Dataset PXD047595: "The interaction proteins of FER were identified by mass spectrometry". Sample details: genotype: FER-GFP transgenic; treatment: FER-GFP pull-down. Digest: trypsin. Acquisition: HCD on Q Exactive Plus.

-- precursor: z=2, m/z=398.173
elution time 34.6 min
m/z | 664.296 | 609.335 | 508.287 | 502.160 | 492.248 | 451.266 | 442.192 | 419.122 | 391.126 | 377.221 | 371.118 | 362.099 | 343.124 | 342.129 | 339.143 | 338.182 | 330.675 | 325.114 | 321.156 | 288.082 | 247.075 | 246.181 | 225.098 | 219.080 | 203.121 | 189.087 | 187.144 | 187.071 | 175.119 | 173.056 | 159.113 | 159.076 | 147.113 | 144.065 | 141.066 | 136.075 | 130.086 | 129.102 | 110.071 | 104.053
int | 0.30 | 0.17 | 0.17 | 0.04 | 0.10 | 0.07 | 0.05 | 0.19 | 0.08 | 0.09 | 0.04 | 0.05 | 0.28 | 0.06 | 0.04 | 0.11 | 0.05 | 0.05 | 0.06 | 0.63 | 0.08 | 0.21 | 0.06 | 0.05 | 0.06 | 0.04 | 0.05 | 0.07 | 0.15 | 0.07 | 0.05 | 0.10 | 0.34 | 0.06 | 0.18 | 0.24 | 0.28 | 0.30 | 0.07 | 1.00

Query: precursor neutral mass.
794.331 Da, found by subtracting 1.00728 from the m/z and multiplying the difference by 2.

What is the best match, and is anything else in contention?
MGDDMVK
Confidence: secure

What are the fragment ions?
104.053 is M immonium, 129.102 is y1-H2O, 130.086 is y1-NH3, 147.113 is y1, 173.056 is internal-GD, 219.080 is internal-DM-CO, 246.181 is y2, 247.075 is internal-DM, 288.082 is internal-GDD, 362.099 is internal-DDM, 377.221 is y3, 391.126 is a4, 419.122 is b4, 492.248 is y4, 664.296 is y6

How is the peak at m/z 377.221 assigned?
m/z 377.221 is y3: the last 3 residues (MVK), charge 1+.

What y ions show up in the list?
y1, y2, y3, y4 and y6.

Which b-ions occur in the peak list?
b4.